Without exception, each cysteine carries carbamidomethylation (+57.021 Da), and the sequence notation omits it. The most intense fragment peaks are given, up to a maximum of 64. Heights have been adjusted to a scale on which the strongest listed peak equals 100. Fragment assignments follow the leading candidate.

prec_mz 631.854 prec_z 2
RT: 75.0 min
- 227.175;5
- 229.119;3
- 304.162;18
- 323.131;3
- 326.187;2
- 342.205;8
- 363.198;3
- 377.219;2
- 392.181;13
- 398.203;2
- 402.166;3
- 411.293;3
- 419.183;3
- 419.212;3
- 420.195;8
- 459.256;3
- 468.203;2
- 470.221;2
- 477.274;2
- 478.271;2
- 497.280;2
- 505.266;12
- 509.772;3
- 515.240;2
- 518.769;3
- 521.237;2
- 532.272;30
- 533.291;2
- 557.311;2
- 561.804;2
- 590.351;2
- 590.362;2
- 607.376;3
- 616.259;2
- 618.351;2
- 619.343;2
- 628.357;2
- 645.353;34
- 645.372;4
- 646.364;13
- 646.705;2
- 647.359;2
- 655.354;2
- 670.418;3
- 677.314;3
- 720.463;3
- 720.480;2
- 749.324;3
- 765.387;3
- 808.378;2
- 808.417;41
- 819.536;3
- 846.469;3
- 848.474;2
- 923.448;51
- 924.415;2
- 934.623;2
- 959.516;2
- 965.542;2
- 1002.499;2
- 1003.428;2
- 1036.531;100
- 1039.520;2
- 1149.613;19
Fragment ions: {"227.175": "b2", "229.119": "internal ID", "304.162": "y2", "392.181": "internal IDY", "402.166": "y3-NH3", "419.183": "y3", "505.266": "internal IIDY", "515.240": "y4-NH3", "518.769": "y8²⁺", "532.272": "y4", "590.351": "a5", "618.351": "b5", "645.353": "y5", "808.417": "y6", "923.448": "y7", "1036.531": "y8", "1149.613": "y9"}
Call: LIIDYLIDER
Estimated confidence: 99%
Modifications: none | Formula: C58H95N13O18 | Precursor neutral mass: 1261.693 Da

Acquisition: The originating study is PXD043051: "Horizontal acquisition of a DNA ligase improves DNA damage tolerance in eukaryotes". The sample comes from Adineta vaga. Sample conditions: material: whole animal soluble protein extract. Digestion: trypsin. The data come from timsTOF Pro.